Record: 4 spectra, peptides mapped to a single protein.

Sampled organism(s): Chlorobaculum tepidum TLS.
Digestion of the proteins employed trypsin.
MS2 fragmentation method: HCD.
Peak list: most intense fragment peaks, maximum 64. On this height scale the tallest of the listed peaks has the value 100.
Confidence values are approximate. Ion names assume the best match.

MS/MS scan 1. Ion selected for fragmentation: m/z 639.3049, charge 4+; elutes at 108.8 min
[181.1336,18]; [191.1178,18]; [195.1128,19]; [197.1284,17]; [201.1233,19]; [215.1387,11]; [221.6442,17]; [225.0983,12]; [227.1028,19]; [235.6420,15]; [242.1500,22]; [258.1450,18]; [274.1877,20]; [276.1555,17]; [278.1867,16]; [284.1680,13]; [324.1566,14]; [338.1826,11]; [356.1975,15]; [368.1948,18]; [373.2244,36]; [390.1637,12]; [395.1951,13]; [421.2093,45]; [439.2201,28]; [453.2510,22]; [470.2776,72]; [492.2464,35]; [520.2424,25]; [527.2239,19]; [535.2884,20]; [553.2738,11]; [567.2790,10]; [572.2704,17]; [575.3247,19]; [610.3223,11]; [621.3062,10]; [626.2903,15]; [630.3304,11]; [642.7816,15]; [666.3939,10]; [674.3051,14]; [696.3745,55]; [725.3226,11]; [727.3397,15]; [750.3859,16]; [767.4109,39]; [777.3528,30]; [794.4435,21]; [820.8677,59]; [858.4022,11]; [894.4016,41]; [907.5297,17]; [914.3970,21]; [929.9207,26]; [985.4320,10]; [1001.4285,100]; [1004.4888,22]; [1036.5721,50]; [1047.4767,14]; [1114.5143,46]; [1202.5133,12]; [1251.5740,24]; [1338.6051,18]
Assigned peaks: 276.16 = y2 | 439.22 = y3 | 567.28 = y4 | 914.40 = y7 | 1001.43 = y8 | 1114.51 = y9 | 1251.57 = y10 | 626.29 = y10(2+) | 1338.61 = y11 | 777.35 = y13(2+) | 820.87 = y14(2+) | 894.40 = y15(2+) | 929.92 = y16(2+) | 373.22 = b3 | 470.28 = b4 | 235.64 = b4(2+) | 284.17 = b5(2+) | 696.37 = b6 | 767.41 = b7 | 258.15 = y2-H2O | 421.21 = y3-H2O | 725.32 = y12-NH3(2+) | 985.43 = y17-H2O(2+) | 356.20 = b3-NH3 | 453.25 = b4-NH3 | 750.39 = b7-NH3 | 195.11 = internal-PP | 201.12 = internal-IS | 225.10 = internal-SH | 227.10 = internal-PE | 324.16 = internal-PPE | 338.18 = internal-SHI | 390.16 = internal-SSQS | 395.20 = internal-PPEA | 492.25 = internal-PPPEA
Peptide candidates:
#1 KFPPPEAFSSQSHISSMEQYEK (99%)

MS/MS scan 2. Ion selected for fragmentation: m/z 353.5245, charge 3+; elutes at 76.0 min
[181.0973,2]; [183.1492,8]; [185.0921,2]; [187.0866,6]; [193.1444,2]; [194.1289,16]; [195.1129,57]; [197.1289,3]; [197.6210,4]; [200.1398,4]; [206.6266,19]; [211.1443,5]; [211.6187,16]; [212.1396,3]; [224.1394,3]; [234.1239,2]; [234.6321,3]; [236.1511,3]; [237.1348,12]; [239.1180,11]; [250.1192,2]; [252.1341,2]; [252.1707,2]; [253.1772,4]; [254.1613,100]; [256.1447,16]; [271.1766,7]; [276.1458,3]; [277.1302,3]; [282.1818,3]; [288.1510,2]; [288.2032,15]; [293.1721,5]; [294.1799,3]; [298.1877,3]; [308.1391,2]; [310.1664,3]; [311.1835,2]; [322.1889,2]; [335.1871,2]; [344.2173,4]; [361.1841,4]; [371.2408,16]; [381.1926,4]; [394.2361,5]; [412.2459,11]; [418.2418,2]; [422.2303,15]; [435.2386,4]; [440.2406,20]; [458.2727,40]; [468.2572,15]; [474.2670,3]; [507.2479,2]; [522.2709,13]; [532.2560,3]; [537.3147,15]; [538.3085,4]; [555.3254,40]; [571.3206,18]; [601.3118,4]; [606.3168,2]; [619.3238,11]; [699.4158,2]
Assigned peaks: 288.20 = y2 | 435.24 = y3 | 522.27 = y4 | 619.32 = y5 | 310.17 = y5(2+) | 254.16 = b2 | 440.24 = b3 | 271.18 = y2-NH3 | 371.24 = y3-CH4SO | 458.27 = y4-CH4SO | 555.33 = y5-CH4SO | 601.31 = y5-H2O | 236.15 = b2-H2O | 237.13 = b2-NH3 | 422.23 = b3-H2O | 211.62 = b3-H2O(2+) | 606.32 = b5-H2O | 412.25 = a3 | 381.19 = internal-PWP
Peptide candidates:
#1 RPWPSM[+15.9949]LR (99%)

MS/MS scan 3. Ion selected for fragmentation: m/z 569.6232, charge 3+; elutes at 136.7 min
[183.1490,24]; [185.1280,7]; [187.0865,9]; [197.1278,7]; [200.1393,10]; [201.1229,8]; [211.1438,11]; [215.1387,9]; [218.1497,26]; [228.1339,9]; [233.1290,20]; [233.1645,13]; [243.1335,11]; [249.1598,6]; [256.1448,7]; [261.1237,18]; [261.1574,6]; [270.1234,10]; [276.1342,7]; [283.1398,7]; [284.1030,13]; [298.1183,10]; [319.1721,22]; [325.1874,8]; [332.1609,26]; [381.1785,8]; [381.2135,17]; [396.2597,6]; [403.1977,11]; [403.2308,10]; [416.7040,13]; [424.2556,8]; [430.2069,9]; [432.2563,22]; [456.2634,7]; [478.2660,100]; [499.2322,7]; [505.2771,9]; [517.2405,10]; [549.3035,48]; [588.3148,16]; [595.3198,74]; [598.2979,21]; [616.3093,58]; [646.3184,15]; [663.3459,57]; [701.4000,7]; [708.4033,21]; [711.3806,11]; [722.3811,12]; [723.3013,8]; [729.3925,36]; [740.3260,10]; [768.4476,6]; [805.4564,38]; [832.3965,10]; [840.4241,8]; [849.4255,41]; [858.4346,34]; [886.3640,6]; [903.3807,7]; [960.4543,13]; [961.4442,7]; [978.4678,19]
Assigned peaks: 218.15 = y2 | 381.21 = y3 | 478.27 = y4 | 549.30 = y5 | 663.35 = y6 | 849.43 = y7 | 978.47 = y8 | 430.21 = b3 | 517.24 = b4 | 616.31 = b5 | 729.39 = b6 | 858.43 = b7 | 200.14 = y2-H2O | 201.12 = y2-NH3 | 646.32 = y6-NH3 | 832.40 = y7-NH3 | 416.70 = y7-NH3(2+) | 960.45 = y8-H2O | 961.44 = y8-NH3 | 499.23 = b4-H2O | 598.30 = b5-H2O | 711.38 = b6-H2O | 840.42 = b7-H2O | 588.31 = a5 | 701.40 = a6 | 215.14 = internal-LE-CO | 233.13 = internal-PY-CO | 243.13 = internal-LE | 261.12 = internal-PY | 283.14 = internal-NAP | 332.16 = internal-APY | 403.20 = internal-APYA
Peptide candidates:
#1 KWDSVLEWNAPYAK (99%)

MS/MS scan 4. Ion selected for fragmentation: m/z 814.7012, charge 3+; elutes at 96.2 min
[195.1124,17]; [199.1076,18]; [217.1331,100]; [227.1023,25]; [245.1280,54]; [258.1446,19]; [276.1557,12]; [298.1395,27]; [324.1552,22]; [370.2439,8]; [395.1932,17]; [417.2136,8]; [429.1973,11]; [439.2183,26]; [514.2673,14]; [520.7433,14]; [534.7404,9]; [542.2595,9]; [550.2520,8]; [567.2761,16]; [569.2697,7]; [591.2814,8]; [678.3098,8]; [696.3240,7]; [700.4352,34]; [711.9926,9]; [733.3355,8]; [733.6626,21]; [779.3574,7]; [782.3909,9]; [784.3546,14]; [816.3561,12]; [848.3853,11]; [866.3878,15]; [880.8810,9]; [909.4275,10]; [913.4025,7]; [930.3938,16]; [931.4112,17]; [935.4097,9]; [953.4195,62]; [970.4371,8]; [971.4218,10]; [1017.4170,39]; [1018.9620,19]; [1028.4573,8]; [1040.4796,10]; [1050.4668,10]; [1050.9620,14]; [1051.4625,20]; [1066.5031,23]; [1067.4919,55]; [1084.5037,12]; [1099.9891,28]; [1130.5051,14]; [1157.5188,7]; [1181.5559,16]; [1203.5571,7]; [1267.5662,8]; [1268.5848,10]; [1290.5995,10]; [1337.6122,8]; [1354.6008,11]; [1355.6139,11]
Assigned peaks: 276.16 = y2 | 439.22 = y3 | 567.28 = y4 | 696.32 = y5 | 930.39 = y7 | 1017.42 = y8 | 1130.51 = y9 | 1267.57 = y10 | 1354.60 = y11 | 1050.96 = y18(2+) | 245.13 = b2 | 258.14 = y2-H2O | 550.25 = y4-NH3 | 678.31 = y5-H2O | 779.36 = y6-CH4SO | 866.39 = y7-CH4SO | 953.42 = y8-CH4SO | 1066.50 = y9-CH4SO | 1290.60 = y11-CH4SO | 1018.96 = y18-CH4SO(2+) | 1157.52 = b11-H2O | 217.13 = a2 | 298.14 = internal-PEA | 324.16 = internal-PPE | 395.19 = internal-PPEA | 542.26 = internal-PPEAF | 1051.46 = y18(2+) 13C | 1355.61 = y11 13C
Peptide candidates:
#1 FPPPEAFSSQSHISSM[+15.9949]EQYEK (99%)

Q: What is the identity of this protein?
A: Acetyl-coenzyme A synthetase (acsA, Q8KBY0).

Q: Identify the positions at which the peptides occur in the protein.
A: KFPPPEAFSSQSHISSMEQYEK (23-44), FPPPEAFSSQSHISSMEQYEK (24-44), KWDSVLEWNAPYAK (69-82), RPWPSMLR (480-487).

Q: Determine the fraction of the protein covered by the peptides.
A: They cover 7% of the protein, 44 of its 659 residues.